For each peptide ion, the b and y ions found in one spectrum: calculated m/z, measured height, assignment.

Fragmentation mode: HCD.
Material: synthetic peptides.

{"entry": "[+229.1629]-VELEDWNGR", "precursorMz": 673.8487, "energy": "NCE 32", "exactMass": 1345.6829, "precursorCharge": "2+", "mzs": [175.119, 232.140, 329.239, 346.183, 458.281, 532.263, 571.365, 647.290, 700.408, 776.332, 815.435, 889.416, 1001.514, 1018.459, 1115.557], "intensities": [14.0, 5.0, 23.0, 4.0, 28.0, 100.0, 13.0, 14.0, 20.0, 6.0, 97.0, 16.0, 10.0, 24.0, 7.0], "label": ["y1", "y2", "b1", "y3", "b2", "y4", "b3", "y5", "b4", "y6", "b5", "y7", "b6", "y8", "b7"]}

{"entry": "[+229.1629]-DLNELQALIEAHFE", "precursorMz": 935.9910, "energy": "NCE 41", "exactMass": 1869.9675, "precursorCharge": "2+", "mzs": [295.129, 345.197, 432.188, 458.281, 503.225, 572.324, 632.267, 701.367, 745.352, 814.451, 942.509, 1013.547, 1126.631, 1239.715, 1368.757, 1439.794], "intensities": [11.0, 25.0, 22.0, 13.0, 5.0, 24.0, 2.0, 100.0, 2.0, 53.0, 43.0, 57.0, 24.0, 5.0, 5.0, 2.0], "label": ["y2", "b1", "y3", "b2", "y4", "b3", "y5", "b4", "y6", "b5", "b6", "b7", "b8", "b9", "b10", "b11"]}

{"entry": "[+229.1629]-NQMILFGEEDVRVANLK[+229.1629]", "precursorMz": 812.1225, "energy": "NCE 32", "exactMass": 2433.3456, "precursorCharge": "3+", "mzs": [344.213, 376.276, 465.308, 472.272, 489.360, 514.843, 603.312, 603.403, 636.877, 674.440, 716.396, 729.909, 773.508, 803.444, 829.480, 859.986, 916.528, 976.549, 982.048, 1028.678, 1033.570, 1162.613, 1406.682, 1458.811, 1605.880, 1718.964], "intensities": [14.3, 33.3, 2.4, 21.4, 7.1, 100.0, 28.6, 4.8, 4.8, 11.9, 28.6, 4.8, 9.5, 9.5, 26.2, 9.5, 7.1, 9.5, 4.8, 9.5, 4.8, 4.8, 19.0, 4.8, 7.1, 2.4], "label": ["b1", "y1", "y6^2", "b2", "y2", "y7^2", "b3", "y3", "y9^2", "y4", "b4", "y11^2", "y5", "y12^2", "b5", "y13^2", "y14^2", "b6", "y15^2", "y7", "b7", "b8", "b10", "y11", "y12", "y13"]}

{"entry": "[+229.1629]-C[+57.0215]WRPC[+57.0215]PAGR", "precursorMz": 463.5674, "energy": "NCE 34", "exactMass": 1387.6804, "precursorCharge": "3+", "mzs": [175.119, 200.619, 232.140, 303.178, 329.160, 366.694, 390.201, 400.230, 407.211, 415.221, 495.236, 500.251, 543.762, 560.261, 576.280, 579.281, 607.792, 657.314], "intensities": [78.0, 6.0, 5.0, 8.0, 19.0, 55.0, 40.0, 100.0, 4.0, 5.0, 38.0, 22.0, 8.0, 15.0, 26.0, 40.0, 63.0, 93.0], "label": ["y1", "y4^2", "y2", "y3", "y6^2", "b3^2", "b1", "y4", "y7^2", "b4^2", "b5^2", "y8^2", "b6^2", "y5", "b2", "b7^2", "b8^2", "y6"]}

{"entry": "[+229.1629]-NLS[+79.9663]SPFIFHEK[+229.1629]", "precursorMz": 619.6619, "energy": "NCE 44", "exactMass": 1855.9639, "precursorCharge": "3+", "mzs": [321.692, 344.213, 376.276, 395.226, 457.297, 505.318, 573.829, 642.377, 711.328, 789.446, 902.530, 955.449, 1146.651], "intensities": [45.0, 34.0, 86.0, 5.0, 22.0, 100.0, 1.0, 48.0, 4.0, 23.0, 4.0, 3.0, 1.0], "label": ["y3^2", "b1", "y1", "y4^2", "b2", "y2", "y7^2", "y3", "b4", "y4", "y5", "b6", "y7"]}

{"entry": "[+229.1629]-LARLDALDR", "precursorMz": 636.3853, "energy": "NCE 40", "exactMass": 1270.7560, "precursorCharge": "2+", "mzs": [175.119, 290.146, 343.254, 399.755, 403.230, 414.291, 435.274, 465.262, 474.267, 491.816, 549.329, 570.393, 589.294, 683.477, 702.378, 798.503, 869.541, 982.625, 1097.652], "intensities": [100.0, 4.0, 15.0, 20.0, 2.0, 8.0, 4.0, 1.0, 37.0, 3.0, 16.0, 5.0, 2.0, 2.0, 3.0, 15.0, 3.0, 2.0, 11.0], "label": ["y1", "y2", "b1", "b5^2", "y3", "b2", "b6^2", "y8^2", "y4", "b7^2", "b8^2", "b3", "y5", "b4", "y6", "b5", "b6", "b7", "b8"]}